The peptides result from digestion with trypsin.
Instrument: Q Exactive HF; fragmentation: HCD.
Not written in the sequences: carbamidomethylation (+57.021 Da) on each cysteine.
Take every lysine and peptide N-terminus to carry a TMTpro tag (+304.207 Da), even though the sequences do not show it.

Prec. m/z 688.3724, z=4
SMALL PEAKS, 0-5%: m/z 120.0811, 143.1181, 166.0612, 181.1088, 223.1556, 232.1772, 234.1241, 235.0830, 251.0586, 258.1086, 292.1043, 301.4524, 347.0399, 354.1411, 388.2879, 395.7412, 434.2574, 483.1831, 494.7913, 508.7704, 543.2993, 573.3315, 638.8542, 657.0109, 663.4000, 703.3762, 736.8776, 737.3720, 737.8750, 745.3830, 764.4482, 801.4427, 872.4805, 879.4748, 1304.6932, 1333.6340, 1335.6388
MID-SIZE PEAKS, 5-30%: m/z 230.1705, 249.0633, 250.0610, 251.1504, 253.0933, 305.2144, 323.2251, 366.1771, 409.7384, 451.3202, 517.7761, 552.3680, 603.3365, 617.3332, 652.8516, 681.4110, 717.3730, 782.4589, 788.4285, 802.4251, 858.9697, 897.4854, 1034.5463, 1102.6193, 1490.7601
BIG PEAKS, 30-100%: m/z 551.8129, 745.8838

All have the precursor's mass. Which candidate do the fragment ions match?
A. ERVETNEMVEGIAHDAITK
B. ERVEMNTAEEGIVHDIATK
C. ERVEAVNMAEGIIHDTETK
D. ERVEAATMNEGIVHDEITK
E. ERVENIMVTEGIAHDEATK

Answer: C

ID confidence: confident, 99%
Fragment annotation: 745.8838 -> b11++, 551.8129 -> b7++, 652.8516 -> b9++, 253.0933 -> internal HD, 617.3332 -> b8++, 717.3730 -> b10++, 451.3202 -> y1, 552.3680 -> y2, 782.4589 -> y4, 897.4854 -> y5, 802.4251 -> b12++, 1490.7601 -> b11, 681.4110 -> y3, 517.7761 -> y6++, 251.1504 -> internal IH, 305.2144 -> cleaved tag, 1034.5463 -> y6, 366.1771 -> internal IHD, 409.7384 -> b4++, 858.9697 -> b13++, 1102.6193 -> b7, 879.4748 -> y5-H2O, 508.7704 -> y6-H2O++, 657.0109 -> b15+++, 764.4482 -> y4-H2O, 663.4000 -> y3-H2O, 737.8750 -> b11-NH3++ isotope, 737.3720 -> b11-NH3++, 801.4427 -> b4-NH3, 354.1411 -> internal HDT, 258.1086 -> internal AEG, 494.7913 -> b6++, 434.2574 -> b1, 872.4805 -> b5-NH3, 223.1556 -> internal IH-CO, 736.8776 -> b11-H2O++, 573.3315 -> b2-NH3, 543.2993 -> b7-NH3++, 483.1831 -> internal HDTE, 1304.6932 -> b9